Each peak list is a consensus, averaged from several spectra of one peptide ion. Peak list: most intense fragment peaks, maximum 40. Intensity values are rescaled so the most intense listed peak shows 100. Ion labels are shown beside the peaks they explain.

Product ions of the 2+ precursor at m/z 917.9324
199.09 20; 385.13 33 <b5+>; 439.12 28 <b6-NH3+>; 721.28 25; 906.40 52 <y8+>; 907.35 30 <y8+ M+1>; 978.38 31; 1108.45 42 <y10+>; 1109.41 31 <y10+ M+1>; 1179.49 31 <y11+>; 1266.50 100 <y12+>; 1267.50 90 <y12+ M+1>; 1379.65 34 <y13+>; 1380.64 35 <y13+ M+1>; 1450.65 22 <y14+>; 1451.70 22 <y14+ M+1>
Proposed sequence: AGGAQAISAMAWGTASC[Carbamidomethyl]PK [0.90]
PTMs: carbamidomethylation on C17 | Molecular formula: C77H123N23O25S2 | Theoretical neutral mass: 1833.8502 Da | Share of listed intensity explained: 88% | Backbone bonds with an ion: 6 of 18 | Residues the ladder does not order: A1-Q5, M10-A11, W12-K19

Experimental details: organism=Zea mays. Precursors were fragmented using HCD. Expect fragment mass errors of up to 0.5 m/z.